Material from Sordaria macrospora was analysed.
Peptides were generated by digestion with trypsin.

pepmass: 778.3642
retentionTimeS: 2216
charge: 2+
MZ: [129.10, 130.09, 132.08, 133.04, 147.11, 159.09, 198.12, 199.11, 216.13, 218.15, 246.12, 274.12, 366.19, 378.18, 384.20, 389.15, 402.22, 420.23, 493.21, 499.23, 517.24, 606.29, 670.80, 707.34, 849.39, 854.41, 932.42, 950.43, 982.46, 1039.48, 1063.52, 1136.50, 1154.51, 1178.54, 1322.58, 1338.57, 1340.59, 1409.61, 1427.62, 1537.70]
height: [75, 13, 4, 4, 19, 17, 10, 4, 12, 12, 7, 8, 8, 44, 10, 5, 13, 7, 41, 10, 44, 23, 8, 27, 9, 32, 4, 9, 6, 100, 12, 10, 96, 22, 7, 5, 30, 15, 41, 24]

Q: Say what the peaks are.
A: y1-H2O (129.10); y1-NH3 (130.09); immonium C(cam) (133.04); y1 (147.11); immonium W (159.09); b2-H2O (198.12); b2-NH3 (199.11); b2 (216.13); y2 (218.15); int SW-CO (246.12); int SW (274.12); y3 (378.18); b3-H2O (384.20); int SWN[+0.9840] (389.15); b3 (402.22); y4 (493.21); b4-H2O (499.23); b4 (517.24); y5 (606.29); y11^2 (670.80); y6 (707.34); b7 (849.39); y7 (854.41); b8-H2O (932.42); b8 (950.43); y8 (982.46); y9 (1039.48); b9 (1063.52); y10-H2O (1136.50); y10 (1154.51); b10 (1178.54); y11-H2O (1322.58); b11 (1338.57); y11 (1340.59); b12 (1409.61); y12 (1427.62)

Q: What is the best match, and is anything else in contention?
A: KSWN[+0.9840]GQFTIDC[+57.0215]AK, probability 99%